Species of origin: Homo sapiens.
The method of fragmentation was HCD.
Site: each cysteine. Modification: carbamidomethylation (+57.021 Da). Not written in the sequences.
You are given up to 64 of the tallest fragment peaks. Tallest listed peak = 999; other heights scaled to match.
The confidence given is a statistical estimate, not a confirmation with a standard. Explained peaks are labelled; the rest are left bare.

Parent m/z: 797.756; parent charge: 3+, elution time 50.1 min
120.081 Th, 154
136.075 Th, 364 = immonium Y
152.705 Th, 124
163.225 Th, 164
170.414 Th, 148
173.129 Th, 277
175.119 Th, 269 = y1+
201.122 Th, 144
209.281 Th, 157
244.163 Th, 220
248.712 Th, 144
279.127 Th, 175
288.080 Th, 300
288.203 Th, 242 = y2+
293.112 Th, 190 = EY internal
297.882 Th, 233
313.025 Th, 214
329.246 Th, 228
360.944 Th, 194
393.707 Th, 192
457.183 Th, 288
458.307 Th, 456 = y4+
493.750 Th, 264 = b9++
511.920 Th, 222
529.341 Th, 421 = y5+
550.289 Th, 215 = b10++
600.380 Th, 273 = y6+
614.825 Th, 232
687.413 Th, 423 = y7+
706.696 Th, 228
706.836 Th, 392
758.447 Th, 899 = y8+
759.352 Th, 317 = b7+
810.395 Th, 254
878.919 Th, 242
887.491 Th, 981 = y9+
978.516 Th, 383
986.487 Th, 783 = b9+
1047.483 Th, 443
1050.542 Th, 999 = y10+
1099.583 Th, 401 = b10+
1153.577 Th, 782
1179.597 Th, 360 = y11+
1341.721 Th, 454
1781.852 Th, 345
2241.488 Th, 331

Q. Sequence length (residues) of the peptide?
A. 22 residues.

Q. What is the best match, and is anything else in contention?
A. TRLEGSDVQLLEYEASAAGLIR - firm

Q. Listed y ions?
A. y1, y2, y4, y5, y6, y7, y8, y9, y10 and y11.

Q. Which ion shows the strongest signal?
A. m/z 1050.542 is labelled y10+, which refers to the last 10 residues (YEASAAGLIR), charge 1+.